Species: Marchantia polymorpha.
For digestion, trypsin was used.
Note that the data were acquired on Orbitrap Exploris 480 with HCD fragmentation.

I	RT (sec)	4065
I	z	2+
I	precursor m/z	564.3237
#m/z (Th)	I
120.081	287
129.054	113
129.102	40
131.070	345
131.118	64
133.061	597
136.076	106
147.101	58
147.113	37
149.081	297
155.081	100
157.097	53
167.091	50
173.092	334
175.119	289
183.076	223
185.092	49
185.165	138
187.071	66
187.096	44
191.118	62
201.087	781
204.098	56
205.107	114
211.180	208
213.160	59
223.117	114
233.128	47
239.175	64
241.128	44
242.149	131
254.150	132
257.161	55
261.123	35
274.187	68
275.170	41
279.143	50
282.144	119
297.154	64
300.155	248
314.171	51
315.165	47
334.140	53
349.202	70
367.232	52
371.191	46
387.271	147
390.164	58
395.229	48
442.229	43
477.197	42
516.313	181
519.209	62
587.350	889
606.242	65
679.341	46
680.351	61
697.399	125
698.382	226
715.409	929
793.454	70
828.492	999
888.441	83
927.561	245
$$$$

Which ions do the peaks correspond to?
y(1) +R = 175.119; y(2) +V = 274.187; y(3) +L = 387.271; y(4) +E = 516.313; y(5) +A = 587.350; y(6) +Q = 715.409; y(7) +L = 828.492; y(8) +V = 927.561; b(2) +EA = 201.087; b(3) +V = 300.155; y(2)-NH3 = 257.161; y(6)-H2O = 697.399; y(6)-NH3 = 698.382; y(6)-H2O²⁺ = 349.202; b(2)-H2O = 183.076; b(3)-H2O = 282.144; b(4)-H2O = 395.229; a(2) = 173.092; internal VL-CO = 185.165; internal VL = 213.160; internal LQ = 242.149; internal AEL = 314.171; internal LQAE = 442.229

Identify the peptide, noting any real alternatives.
* EAVLQAELVR (very high, 99%)